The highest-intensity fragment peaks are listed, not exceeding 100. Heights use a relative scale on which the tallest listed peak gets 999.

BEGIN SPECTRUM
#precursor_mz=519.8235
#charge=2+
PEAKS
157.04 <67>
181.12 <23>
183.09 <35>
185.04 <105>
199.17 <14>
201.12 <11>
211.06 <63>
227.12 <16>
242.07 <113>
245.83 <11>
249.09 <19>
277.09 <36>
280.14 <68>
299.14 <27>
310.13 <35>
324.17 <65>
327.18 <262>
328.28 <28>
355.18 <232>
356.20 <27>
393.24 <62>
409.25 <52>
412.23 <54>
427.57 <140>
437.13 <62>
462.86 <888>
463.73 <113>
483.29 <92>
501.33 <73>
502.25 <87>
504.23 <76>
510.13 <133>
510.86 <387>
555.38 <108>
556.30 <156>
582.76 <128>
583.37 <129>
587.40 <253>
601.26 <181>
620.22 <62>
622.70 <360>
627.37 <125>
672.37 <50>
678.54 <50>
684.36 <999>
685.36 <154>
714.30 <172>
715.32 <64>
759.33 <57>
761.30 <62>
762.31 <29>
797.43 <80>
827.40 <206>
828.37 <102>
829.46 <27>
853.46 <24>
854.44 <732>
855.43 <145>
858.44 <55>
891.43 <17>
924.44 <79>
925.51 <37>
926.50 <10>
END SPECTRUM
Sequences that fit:
* AIGIGAYLVR(+6.02): near certain
Modifications: a heavy SILAC label on R10 | Elemental formula: C42[13C]6H81N13O12 | Calculated mass: 1037.6329 Da | Precursor mass error: -0.4 ppm | Intensity explained: 49% | Bonds covered: 8 of 9 | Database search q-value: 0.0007 | Observed mass: 1037.632 Da | Stretches of unproven order: A1-I2
Peak assignments: 684.36 (y6); 854.44 (y8); 510.86 (prec-H2O²⁺); 327.18 (a4); 355.18 (b4); 556.30 (y4); 685.36 (y6 13C); 855.43 (y8 13C); 627.37 (y5); 242.07 (b3); 185.04 (b2); 483.29 (b6); 797.43 (y7); 280.14 (y2); 157.04 (a2); 393.24 (y3); 759.33 (b8); 858.44 (b9); 412.23 (b5); 356.20 (b4 13C); 181.12 (y1)

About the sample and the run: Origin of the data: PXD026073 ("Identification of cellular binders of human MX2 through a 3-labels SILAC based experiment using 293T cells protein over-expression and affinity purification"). Sample: Homo sapiens. Experimental condition: strain: 293T; material: cell lysate; extract: streptavidin affinity purification. Cleavage enzyme: trypsin. Measurements were performed with LTQ Orbitrap Velos as the instrument. MS2 resolution: low (0.5 m/z tolerance).